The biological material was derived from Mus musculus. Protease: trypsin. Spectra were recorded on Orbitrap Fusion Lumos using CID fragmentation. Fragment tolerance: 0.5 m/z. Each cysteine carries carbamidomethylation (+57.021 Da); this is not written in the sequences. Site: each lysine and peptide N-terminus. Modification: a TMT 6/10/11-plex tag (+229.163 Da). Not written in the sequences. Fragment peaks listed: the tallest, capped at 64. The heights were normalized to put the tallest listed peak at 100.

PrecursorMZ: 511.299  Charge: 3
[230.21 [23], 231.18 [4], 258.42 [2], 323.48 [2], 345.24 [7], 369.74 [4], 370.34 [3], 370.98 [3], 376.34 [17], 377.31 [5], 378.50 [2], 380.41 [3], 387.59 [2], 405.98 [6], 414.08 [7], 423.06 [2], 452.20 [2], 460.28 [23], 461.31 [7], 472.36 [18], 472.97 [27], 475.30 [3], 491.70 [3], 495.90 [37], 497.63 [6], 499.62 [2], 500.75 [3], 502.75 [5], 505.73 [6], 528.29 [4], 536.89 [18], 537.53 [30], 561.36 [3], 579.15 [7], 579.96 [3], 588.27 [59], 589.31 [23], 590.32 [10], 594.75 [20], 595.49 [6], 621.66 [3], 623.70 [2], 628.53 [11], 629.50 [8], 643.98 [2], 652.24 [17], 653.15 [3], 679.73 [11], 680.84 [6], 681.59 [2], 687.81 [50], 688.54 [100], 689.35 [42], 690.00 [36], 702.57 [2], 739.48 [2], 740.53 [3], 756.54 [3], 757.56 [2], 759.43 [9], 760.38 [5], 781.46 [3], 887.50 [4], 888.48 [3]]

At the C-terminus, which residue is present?
Lysine, written K.

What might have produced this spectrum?
DDEVAQLRK
Conf.: secure

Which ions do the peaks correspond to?
376.34: y1; 472.36: y6^2+; 536.89: y7^2+; 594.75: y8^2+; 345.24: b1; 460.28: b2; 759.43: b5; 887.50: b6; 628.53: y3-17; 561.36: a3; 377.31: y1 13C; 461.31: b2 13C; 760.38: b5 13C

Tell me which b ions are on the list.
b1, b2, b5 and b6.

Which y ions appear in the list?
y1, y6, y7 and y8.

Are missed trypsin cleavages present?
Cleavage was missed after R8, for a total of 1.

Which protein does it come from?
L-lactate dehydrogenase B chain (Ldhb, P16125), residues 311 to 319.